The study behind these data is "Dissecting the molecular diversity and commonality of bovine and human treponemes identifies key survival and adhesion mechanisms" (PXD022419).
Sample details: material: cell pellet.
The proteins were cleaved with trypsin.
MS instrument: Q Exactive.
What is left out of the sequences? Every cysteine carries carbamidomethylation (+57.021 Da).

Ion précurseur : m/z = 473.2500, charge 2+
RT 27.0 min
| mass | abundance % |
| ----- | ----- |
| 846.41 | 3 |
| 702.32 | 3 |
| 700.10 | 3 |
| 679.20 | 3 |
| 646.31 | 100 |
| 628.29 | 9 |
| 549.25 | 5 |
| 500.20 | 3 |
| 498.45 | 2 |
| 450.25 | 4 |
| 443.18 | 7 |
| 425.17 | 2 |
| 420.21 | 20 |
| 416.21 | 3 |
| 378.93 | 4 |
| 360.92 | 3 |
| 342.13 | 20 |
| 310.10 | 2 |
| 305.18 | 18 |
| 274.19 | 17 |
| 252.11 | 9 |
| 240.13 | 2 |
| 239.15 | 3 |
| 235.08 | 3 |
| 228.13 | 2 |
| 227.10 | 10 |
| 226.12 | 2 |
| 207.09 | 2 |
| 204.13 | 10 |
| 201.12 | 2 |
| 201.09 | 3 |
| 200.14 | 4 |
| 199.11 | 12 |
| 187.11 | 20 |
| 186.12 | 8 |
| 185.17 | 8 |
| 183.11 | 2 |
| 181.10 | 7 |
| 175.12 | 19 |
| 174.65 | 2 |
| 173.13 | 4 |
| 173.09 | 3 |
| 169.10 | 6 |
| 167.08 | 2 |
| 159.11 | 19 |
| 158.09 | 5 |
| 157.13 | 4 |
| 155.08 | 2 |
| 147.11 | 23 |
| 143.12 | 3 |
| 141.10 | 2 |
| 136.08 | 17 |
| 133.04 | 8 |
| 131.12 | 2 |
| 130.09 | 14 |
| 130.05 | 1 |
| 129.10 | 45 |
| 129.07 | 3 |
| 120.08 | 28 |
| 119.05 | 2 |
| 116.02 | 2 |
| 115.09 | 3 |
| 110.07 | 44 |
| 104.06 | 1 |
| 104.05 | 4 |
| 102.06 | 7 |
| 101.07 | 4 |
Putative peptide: VSIPEDTGK, 99%
Calculated mass: 944.4815 Da; Mass error: +4.2 ppm; Intensity explained: 53%; Bonds covered: 8 of 8; Neutral mass: 944.485 Da
Annotated peaks: 147.11 is y1 | 204.13 is y2 | 305.18 is y3 | 420.21 is y4 | 549.25 is y5 | 646.31 is y6 | 846.41 is y8 | 187.11 is b2 | 129.10 is y1-H2O | 130.09 is y1-NH3 | 186.12 is y2-H2O | 169.10 is b2-H2O | 159.11 is a2 | 342.13 is int PED | 443.18 is int PEDT | 102.06 is imm. E